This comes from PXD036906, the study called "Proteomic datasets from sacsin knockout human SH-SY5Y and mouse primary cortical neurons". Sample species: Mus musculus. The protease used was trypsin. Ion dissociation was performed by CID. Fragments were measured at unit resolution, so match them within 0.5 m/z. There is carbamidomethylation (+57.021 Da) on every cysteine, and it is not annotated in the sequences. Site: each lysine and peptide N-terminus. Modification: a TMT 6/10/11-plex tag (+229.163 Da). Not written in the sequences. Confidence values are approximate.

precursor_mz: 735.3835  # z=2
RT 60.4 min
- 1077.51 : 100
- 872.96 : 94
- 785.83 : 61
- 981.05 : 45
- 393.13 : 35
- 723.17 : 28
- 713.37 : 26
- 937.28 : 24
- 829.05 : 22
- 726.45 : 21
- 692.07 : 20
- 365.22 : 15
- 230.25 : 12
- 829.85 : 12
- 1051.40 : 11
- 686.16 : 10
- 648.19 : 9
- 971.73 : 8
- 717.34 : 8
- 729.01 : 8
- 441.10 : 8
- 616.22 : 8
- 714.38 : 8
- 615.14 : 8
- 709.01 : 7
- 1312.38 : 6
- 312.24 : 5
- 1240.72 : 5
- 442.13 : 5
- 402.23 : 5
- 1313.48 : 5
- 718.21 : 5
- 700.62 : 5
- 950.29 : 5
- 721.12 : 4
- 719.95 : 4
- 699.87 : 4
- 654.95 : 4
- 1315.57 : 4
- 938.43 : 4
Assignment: YPSATSNTPFR
Probability correct: 98%
Alternative assignments: nothing close
Modified residues: only the fixed ones | Chemical formula: C63[13C]4H101N16[15N]O20 | Error: +0.8 ppm | Bond coverage: 5 of 10 | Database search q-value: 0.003 | Protein match: Gem-associated protein 5 (Gemin5, Q8BX17) | Protein positions: 1188-1198 | Protein's organism: Mus musculus | Precursor neutral mass: 1468.752 Da | Order not fixed by the main ion series: P2-A4, S6-N7, P9-R11
What each peak is:
1077.51,y(10)
393.13,b(1)
726.45,precursor-H2O++
365.22,a(1)
1051.40,b(8)
648.19,b(4)
616.22,y(5)-H2O
402.23,y(3)-NH3
950.29,b(7)
721.12,y(6)